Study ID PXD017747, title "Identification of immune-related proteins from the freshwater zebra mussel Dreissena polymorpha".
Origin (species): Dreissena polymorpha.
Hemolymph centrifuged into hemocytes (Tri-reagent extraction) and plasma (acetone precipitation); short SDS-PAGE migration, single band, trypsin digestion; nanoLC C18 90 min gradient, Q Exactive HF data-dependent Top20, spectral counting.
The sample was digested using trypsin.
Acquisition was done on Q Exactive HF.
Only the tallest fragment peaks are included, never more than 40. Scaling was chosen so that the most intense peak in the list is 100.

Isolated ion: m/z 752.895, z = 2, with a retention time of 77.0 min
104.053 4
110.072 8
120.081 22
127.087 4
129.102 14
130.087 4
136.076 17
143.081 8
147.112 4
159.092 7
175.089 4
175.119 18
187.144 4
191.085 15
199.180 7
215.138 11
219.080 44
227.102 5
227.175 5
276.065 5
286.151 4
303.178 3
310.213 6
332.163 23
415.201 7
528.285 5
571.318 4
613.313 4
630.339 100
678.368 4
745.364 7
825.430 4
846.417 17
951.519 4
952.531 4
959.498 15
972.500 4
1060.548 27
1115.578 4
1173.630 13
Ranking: {"SMIITLTDPMVQR": "99%"}
Modified residues: none | Molecular formula: C64H113N17O20S2 | Monoisotopic mass: 1503.7789 Da | Explained intensity: 72% | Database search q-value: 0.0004 | Observed mass: 1503.775 Da | Order not fixed by the main ion series: S1-M2, M10-V11
Fragment matches:
mz,ion
175.119,y1 +R
303.178,y2 +Q
630.339,y5 +PMV
745.364,y6 +D
846.417,y7 +T
959.498,y8 +L
1060.548,y9 +T
1173.630,y10 +I
219.080,b2 +SM
332.163,b3 +I
972.500,b9
286.151,y2-NH3
613.313,y5-NH3
415.201,y7-NH3²⁺
528.285,b5-H2O
191.085,a2
187.144,int IT-CO
199.180,int II-CO
215.138,int IT
227.175,int II
104.053,imm(M)